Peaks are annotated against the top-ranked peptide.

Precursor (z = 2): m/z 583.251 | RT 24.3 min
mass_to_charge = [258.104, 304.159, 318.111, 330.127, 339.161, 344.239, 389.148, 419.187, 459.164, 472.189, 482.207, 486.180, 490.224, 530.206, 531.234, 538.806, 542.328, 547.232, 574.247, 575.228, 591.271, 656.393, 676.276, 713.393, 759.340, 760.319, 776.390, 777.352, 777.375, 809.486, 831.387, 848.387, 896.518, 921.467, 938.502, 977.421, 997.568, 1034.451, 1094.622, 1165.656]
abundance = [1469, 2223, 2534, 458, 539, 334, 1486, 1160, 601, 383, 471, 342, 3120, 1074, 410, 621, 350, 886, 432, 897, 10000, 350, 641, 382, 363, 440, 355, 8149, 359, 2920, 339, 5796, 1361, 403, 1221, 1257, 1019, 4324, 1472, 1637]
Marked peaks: y2 +ER at 304.159, y3 +D at 419.187, y4 +A at 490.224, y5 +T at 591.271, y6 +W at 777.352, y7 +A at 848.387, y8 +E at 977.421, y9 +G at 1034.451, b3 +MGE at 318.111, b4 +A at 389.148, b5 +W at 575.228, b6 +T at 676.276, y6-H2O at 759.340, y6-NH3 at 760.319, a5 at 547.232, p-H2O++ at 574.247
Candidates:
1. MGEAWTADER - 0.99
Modifications: none
Chemical formula: C48H72N14O18S
Matched intensity: 70%
Bond coverage: 8 of 9
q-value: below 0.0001
From protein: Oxygen-dependent coproporphyrinogen-III oxidase (hemF, B8GZX1)
Protein positions: 236-245
Neutral mass: 1164.487 Da
Order not shown by the fragments: E9-R10

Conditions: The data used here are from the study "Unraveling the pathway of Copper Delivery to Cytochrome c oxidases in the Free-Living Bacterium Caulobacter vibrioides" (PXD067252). Sample source (organism): Caulobacter vibrioides NA1000. Sample details: strain: NA1000; material: whole cells. enzyme=trypsin. Data acquired on timsTOF Pro.